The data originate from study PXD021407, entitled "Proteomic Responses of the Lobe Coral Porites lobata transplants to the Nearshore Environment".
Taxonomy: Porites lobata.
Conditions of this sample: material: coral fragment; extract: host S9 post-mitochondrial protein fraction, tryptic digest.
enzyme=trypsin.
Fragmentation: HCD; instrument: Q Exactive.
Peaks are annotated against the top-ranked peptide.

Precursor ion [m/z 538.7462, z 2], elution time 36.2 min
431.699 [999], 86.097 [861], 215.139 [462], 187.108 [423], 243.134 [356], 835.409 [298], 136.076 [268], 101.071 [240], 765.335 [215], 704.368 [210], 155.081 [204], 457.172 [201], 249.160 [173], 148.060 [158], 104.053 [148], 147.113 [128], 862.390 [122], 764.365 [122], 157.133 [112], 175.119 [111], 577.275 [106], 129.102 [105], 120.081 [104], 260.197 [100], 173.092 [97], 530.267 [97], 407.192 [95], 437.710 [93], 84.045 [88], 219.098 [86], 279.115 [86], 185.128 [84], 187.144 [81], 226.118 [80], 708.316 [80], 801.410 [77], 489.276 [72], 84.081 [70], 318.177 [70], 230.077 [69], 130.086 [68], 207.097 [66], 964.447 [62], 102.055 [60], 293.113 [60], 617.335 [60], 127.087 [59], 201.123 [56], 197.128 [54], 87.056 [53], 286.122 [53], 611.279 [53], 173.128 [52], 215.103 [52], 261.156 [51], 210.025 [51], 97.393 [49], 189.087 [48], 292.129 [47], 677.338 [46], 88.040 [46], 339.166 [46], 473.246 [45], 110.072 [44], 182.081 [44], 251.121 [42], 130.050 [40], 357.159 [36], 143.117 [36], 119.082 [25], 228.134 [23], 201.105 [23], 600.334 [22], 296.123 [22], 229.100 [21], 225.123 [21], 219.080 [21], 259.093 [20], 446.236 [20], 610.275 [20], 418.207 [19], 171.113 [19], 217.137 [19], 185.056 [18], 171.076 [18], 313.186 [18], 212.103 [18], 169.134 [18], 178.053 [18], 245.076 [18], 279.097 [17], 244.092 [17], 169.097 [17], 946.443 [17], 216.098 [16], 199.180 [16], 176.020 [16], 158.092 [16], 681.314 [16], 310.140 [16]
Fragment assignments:
y1 147.113
y3 261.156
y4 318.177
y5 446.236
y6 577.275
y7 708.316
y8 765.335
y9 862.390
y9^2 431.699
b2 215.103
y1-H2O 129.102
y1-NH3 130.086
a1 88.040
a2 187.108
int(PGM) 286.122
immonium Q-NH3 84.045
immonium K-NH3 84.081
immonium Q 101.071
immonium M 104.053
Ranked matches: {"DVPGMMQGGGK": "99%"}
Theoretical neutral mass: 1075.4791 Da
Matched intensity: 32%
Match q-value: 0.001
From protein: DUF3456 domain-containing protein (PLOB_00009484, A0ABN8QU51)
Order not fixed by the main ion series: D1-V2